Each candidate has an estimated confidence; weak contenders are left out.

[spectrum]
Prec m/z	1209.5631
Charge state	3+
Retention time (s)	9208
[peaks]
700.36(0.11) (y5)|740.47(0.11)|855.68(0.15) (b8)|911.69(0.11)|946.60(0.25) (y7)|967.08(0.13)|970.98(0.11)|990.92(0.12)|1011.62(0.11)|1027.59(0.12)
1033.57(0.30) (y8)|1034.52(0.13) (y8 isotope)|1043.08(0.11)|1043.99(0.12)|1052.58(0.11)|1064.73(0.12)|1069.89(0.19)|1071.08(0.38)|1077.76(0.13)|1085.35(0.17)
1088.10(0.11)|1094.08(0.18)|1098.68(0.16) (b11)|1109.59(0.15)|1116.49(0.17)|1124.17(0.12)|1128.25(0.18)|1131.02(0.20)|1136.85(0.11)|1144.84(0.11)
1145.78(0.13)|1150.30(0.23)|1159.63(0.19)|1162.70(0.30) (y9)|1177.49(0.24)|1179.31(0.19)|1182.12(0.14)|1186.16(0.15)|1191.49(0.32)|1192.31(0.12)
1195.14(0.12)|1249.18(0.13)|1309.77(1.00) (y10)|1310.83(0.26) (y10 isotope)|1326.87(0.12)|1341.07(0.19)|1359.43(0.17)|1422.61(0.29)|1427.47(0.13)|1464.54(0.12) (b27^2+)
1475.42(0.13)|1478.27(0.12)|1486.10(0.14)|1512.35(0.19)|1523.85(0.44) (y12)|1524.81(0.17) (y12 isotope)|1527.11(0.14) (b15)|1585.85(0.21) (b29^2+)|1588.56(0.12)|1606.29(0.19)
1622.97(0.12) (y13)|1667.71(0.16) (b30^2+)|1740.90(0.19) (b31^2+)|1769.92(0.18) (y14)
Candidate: IKNENANAATALTDVTTQ[+0.9840]FVTIFESMDNEYM[+15.9949]K - 75% or IKN[+0.9840]ENANAATALTDVTTQFVTIFESMDNEYM[+15.9949]K - 5% or IKNEN[+0.9840]ANAATALTDVTTQFVTIFESMDNEYM[+15.9949]K - 5%
The site of the modification is ambiguous.
Observed mass: 3625.667 Da

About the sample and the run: Material from Staphylococcus aureus subsp. aureus str. Newman was analysed. Recorded for this sample: strain: Newman; material: cells; medium: chemically defined medium without methionine; treatment: methionine addition after methionine deprivation; dose: 10 mM methionine; time: 60 min after methionine addition; method: Orbitrap Elite, label-free. Cleaved with trypsin. Fragmentation type: CID. Expect fragment mass errors of up to 0.5 m/z.